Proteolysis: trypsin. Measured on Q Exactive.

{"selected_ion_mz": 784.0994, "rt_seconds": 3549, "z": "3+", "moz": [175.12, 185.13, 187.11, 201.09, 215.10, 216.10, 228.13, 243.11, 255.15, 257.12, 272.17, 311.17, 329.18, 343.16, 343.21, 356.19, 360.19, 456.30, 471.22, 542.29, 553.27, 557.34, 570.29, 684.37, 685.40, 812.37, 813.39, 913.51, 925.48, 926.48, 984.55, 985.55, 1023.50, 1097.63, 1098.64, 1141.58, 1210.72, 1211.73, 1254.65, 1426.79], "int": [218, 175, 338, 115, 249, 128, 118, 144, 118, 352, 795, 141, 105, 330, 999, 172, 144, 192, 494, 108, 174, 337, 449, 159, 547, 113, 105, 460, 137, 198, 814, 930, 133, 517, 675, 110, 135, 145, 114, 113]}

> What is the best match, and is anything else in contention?
DVQQVGGQLSQIIAEVQTLAPR (high)

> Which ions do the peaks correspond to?
y1 +R 175.12
y2 +P 272.17
y3 +A 343.21
y4 +L 456.30
y5 +T 557.34
y6 +Q 685.40
y8 +EV 913.51
y9 +A 984.55
y10 +I 1097.63
y11 +I 1210.72
b2 +DV 215.10
b3 +Q 343.16
b4 +Q 471.22
b5 +V 570.29
b9 925.48
y2-NH3 255.15
a2 187.11
a5 542.29
IA internal 185.13
AE internal 201.09
SQ internal 216.10
VQ internal 228.13
GGQ internal 243.11
QQ internal 257.12
QLS-H2O internal 311.17
QLS internal 329.18
y9 13C 985.55
y10 13C 1098.64
y11 13C 1211.73

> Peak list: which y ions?
y1, y2, y3, y4, y5, y6, y8, y9, y10 and y11.

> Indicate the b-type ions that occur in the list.
b2, b3, b4, b5 and b9.

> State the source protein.
Methyl-accepting chemotaxis (MCP) signaling domain protein (DM43_1438, A0AA88YWK3, Burkholderia cepacia), residues 473 to 494; number of other genes with the same peptide: 14.